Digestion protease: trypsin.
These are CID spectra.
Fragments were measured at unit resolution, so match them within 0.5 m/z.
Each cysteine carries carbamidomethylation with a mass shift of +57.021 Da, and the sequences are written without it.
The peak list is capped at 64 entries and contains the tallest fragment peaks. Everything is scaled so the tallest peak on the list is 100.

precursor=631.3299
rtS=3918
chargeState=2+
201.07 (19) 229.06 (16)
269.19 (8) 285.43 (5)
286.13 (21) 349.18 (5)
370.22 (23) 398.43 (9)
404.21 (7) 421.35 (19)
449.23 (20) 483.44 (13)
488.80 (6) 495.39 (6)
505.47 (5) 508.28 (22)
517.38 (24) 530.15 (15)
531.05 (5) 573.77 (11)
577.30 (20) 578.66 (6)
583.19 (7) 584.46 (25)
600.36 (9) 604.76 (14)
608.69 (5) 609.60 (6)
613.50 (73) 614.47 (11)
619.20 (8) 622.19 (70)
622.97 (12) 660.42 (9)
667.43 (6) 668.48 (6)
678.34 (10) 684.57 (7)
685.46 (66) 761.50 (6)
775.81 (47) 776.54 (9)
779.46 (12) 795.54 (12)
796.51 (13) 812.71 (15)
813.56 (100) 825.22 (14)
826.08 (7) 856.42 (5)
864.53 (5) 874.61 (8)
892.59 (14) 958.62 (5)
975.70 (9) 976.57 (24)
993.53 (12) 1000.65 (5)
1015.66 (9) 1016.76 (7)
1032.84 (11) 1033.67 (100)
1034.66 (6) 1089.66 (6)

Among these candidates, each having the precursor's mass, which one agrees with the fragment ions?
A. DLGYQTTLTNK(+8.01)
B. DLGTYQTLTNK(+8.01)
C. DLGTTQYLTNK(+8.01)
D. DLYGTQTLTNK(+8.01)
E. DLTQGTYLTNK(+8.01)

A; DLGYQTTLTNK(+8.01). Matched ions (b and y): 19 for A, 15 for B, 13 for C, 14 for D and 10 for E.

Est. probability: 99%
Assignments: y7 (813.56), y9 (1033.67), precursor-H2O(2+) (622.19), y6 (685.46), y5 (584.46), y9(2+) (517.38), y8 (976.57), y3 (370.22), b3 (286.13), b4 (449.23), b5 (577.30), a4 (421.35), a2 (201.07), b2 (229.06), b8 (892.59), y4 (483.44), y7-NH3 (796.51), y7-H2O (795.54), b9 (993.53), b7 (779.46), y10(2+) (573.77), b6 (678.34), y9-H2O (1015.66), b6-H2O (660.42), b8-H2O (874.61), y2 (269.19), y9-H2O iso1 (1016.76), b7-H2O (761.50), y6-H2O (667.43), b10-H2O (1089.66), y9 iso1 (1034.66), y8(2+) (488.80), y8-H2O (958.62), a8 (864.53)